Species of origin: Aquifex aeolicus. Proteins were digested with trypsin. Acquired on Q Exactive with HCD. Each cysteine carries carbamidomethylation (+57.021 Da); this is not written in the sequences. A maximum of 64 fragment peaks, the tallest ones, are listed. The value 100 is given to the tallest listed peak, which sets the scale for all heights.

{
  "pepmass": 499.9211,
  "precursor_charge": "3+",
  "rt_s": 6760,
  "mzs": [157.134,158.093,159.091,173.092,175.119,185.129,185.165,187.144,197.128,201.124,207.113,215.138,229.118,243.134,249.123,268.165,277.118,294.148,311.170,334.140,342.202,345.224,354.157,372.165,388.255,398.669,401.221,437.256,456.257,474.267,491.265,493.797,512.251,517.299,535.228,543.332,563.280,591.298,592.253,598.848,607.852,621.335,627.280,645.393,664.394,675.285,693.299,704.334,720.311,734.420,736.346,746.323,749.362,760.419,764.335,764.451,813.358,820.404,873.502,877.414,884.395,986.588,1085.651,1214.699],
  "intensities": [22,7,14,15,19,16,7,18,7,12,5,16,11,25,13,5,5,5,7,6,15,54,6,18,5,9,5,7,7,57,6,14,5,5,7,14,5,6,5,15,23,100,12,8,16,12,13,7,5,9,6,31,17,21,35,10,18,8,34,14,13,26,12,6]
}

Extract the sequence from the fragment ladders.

The precursor m/z of 499.9211 at charge 3+ translates to a neutral mass of 1496.741 Da.

Starting from water plus a proton (19.018), the y series reads from the C-terminus:
y1 175.119: +156.101 = R
y3 345.224: +170.105 = a gap that may be A + V, or G + L/I (this step gives no order)
y4 474.267: +129.043 = E
y5 621.335: +147.068 = F
y6 734.420: +113.085 = L/I
Subtract the last y ion from the whole peptide (MH+): 763.33 = unidentified residues

b series (read from the N-terminus; start 1.007, a proton):
b ion 372.165: +371.158 = unidentified residues
b ion 535.228: +163.063 = Y
b ion 592.253: +57.025 = G
b ion 693.299: +101.046 = T
b ion 764.335: +71.036 = A
b ion 877.414: +113.079 = L/I

Putting the steps together: [371.158]YGTALFE[170.105]R. This is not a full sequence. L is written for L/I.

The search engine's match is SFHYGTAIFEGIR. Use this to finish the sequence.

- SFH: calculated 371.159, observed 371.158
- GI: calculated 170.106, observed 170.105
Whole peptide: calculated 1496.741 Da, measured 1496.741.

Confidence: very strong
Ion assignments: 175.119 (y1), 345.224 (y3), 474.267 (y4), 621.335 (y5), 311.170 (y5²⁺), 734.420 (y6), 372.165 (b3), 535.228 (b4), 592.253 (b5), 693.299 (b6), 764.335 (b7), 877.414 (b8), 158.093 (y1-NH3), 456.257 (y4-H2O), 354.157 (b3-H2O), 675.285 (b6-H2O), 746.323 (b7-H2O), 207.113 (a2), 736.346 (a7), 157.134 (int AI-CO), 173.092 (int TA), 185.129 (int AI), 249.123 (int FE-CO), 277.118 (int FE), 334.140 (int FEG)